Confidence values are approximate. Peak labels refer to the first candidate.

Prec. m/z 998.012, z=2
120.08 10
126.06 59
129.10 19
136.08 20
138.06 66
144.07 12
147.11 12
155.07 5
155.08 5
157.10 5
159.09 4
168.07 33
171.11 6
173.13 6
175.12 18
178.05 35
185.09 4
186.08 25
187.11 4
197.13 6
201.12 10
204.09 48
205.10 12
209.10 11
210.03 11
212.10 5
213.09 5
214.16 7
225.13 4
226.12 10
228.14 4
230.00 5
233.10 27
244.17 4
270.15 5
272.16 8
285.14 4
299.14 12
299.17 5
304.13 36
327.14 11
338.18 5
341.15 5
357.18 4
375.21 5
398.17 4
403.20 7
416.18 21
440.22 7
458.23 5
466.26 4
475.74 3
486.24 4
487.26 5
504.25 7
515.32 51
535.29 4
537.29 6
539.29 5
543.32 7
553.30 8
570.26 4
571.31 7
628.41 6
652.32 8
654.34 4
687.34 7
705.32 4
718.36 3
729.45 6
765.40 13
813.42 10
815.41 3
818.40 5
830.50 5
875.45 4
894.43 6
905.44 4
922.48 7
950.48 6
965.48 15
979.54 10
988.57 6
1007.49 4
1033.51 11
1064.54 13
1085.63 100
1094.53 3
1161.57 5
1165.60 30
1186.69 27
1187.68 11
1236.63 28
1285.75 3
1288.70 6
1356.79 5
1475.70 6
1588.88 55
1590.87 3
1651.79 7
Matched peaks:
147.11	y(1)
515.32	y(5)
628.41	y(6)
729.45	y(7)
830.50	y(8)
988.57	y(10)
1085.63	y(11)
543.32	y(11) 2+
1186.69	y(12)
1285.75	y(13)
1356.79	y(14)
233.10	b(2)
304.13	b(3)
403.20	b(4)
504.25	b(5)
129.10	y(1)-H2O
486.24	b(5)-H2O
205.10	a(2)
375.21	a(4)
138.06	HexNAc fragment
144.07	HexNAc fragment
168.07	HexNAc-2H2O
186.08	HexNAc-H2O
204.09	HexNAc
1588.88	Y0
155.08	PG internal
171.11	AV internal
173.13	VT-CO internal
201.12	VT internal
270.15	PAT internal
272.16	AVT internal
357.18	TPGT internal
458.23	PGTTT internal
571.31	PGTTTL internal
What it could be:
  TMAVTPGTTTLPATVK with O-linked sugar of composition HexNAc2 (+406.159 Da) (unlocalised) (confidence 0.90)

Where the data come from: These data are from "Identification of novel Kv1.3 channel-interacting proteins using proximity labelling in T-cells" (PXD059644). The analysed material came from Homo sapiens. Proximity-labelling proteomics to find proteins interacting with the Kv1.3 potassium channel in Jurkat T cells. TurboID was fused to the N or C terminus of Kv1.3, or to a C-terminal fusion lacking the PDZ-binding motif, and stably expressed. Biotinylated proteins (streptavidin pull-down) and whole-cell proteomes were compared with untransduced control cells (n=3 per group). Experimental condition: strain: Jurkat clone E6-1; material: cells; medium: RPMI-1640 with 10% FBS. Enzyme used for proteolysis: trypsin. Mass spectrometer used: Q Exactive. Processing: isotope clusters collapsed and converted to charge 1; other peaks left as measured.